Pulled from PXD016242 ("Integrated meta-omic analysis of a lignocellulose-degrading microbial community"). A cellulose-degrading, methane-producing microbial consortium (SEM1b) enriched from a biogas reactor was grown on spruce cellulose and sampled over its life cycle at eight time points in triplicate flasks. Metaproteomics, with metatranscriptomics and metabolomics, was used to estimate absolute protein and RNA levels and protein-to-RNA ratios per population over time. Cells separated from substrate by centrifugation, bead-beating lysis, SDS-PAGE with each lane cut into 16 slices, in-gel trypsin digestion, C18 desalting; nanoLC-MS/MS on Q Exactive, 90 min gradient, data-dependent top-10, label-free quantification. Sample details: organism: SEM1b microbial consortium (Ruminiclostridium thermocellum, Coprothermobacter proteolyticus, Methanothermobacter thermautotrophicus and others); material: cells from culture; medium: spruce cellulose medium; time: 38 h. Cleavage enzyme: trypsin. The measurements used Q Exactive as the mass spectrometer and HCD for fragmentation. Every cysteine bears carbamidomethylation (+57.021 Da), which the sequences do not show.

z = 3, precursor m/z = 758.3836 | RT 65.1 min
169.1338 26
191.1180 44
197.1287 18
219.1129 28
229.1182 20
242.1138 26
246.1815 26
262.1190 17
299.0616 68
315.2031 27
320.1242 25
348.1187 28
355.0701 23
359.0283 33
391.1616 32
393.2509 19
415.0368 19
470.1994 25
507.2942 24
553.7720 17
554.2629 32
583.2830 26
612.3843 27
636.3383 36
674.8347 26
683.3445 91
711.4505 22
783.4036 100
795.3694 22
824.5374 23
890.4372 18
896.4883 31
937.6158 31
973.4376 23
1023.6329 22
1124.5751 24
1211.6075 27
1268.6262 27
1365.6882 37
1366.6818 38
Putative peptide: AFGSLFDGIPGSGGNLFENFVK
Reliability: 0.99
PTMs: none; Chemical formula: C106H153N25O31; Theoretical neutral mass: 2272.1164 Da; Precursor error: +5.5 ppm; Matched intensity: 62%; Organism: Acetivibrio thermocellus; Precursor neutral mass: 2272.129 Da; Order not fixed by the main ion series: A1-F2, G3-G8, G13-N15, V21-K22
Marked peaks:
ion	m/z
y2	246.18
y3	393.25
y3(2+)	197.13
y4	507.29
y5	636.34
y6	783.40
y7	896.49
y10	1124.58
y11	1211.61
y12	1268.63
y13	1365.69
y13(2+)	683.34
b2	219.11
b8	795.37
y13-NH3(2+)	674.83
b9-H2O	890.44
a2	191.12
int. PGS	242.11
int. NF	262.12
int. FDG	320.12
int. FEN	391.16
int. PGSGGN	470.20
y13 iso1	1366.68